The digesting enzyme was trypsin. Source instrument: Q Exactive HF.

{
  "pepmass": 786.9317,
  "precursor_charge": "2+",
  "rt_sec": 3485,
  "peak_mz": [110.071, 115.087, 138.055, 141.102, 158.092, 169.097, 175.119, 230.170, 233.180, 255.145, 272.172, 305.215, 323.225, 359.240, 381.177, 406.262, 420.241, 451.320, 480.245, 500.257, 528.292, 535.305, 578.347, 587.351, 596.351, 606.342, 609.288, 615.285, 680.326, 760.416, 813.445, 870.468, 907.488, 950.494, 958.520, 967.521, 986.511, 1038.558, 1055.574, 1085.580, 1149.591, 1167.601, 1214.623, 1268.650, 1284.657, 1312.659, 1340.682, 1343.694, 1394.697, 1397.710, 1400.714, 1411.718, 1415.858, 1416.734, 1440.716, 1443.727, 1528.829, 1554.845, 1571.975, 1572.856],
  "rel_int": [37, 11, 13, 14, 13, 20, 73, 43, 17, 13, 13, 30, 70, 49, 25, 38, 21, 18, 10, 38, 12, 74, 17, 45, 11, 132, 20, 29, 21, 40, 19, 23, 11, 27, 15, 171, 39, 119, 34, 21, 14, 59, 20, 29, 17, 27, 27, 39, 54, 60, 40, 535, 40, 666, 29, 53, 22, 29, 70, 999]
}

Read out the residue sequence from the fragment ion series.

The precursor appears at m/z 786.9317 with charge 2+; its neutral mass is 1571.849 Da.

Here is the y series, read from the C-terminus and starting from water plus a proton (19.018):
y1 175.119: +156.101 = R
y3 359.240: +184.121 = a gap (could be A + L/I, in either order)
y5 587.351: +228.111 = a gap (could be D + L/I, or E + V, or M + P, in either order)
y7 813.445: +226.094 = a gap (could be E + P, in either order)
y8 870.468: +57.023 = G
y9 967.521: +97.053 = P
y10 1038.558: +71.037 = A
y11 1167.601: +129.043 = E
Subtract the last y ion from the whole peptide (MH+): 405.26 = T with the terminal +304.21

Here is the b series, read from the N-terminus and starting from a proton (1.007):
b1 406.262: +405.255 = T with the terminal +304.21
b2 535.305: +129.043 = E
b3 606.342: +71.037 = A
b5 760.416: +154.074 = a gap (could be G + P, in either order)
b7 986.511: +226.095 = a gap (could be E + P, in either order)
b8 1085.580: +99.069 = V
b9 1214.623: +129.043 = E
How far from the last b ion to MH+ minus water? 340.22 = residues left unassigned

What the steps support is [TMTpro]-TEAPG[226.095]VE[184.121]R; they leave the rest open.

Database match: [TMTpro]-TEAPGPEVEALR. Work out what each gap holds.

PE weighs 226.095, for the gap of 226.095.
AL weighs 184.121, for the gap of 184.121.
Total: 1571.848 Da calculated, 1571.849 Da from the precursor.

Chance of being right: 99%
Matched peaks:
| m/z | ion |
|---|---|
| 1572.856 | p |
| 967.521 | y(9) |
| 606.342 | b(3) |
| 1038.558 | y(10) |
| 535.305 | b(2) |
| 175.119 | y(1) |
| 1167.601 | y(11) |
| 359.240 | y(3) |
| 587.351 | y(5) |
| 760.416 | b(5) |
| 986.511 | b(7) |
| 406.262 | b(1) |
| 305.215 | whole tag |
| 950.494 | y(9)-NH3 |
| 381.177 | int(PGPE) |
| 870.468 | y(8) |
| 1085.580 | b(8) |
| 609.288 | int(PGPEVE) |
| 1214.623 | b(9) |
| 813.445 | y(7) |
| 578.347 | a(3) |
| 958.520 | a(7) |
| 1149.591 | y(11)-H2O |
| 158.092 | y(1)-NH3 |
| 480.245 | int(PGPEV) |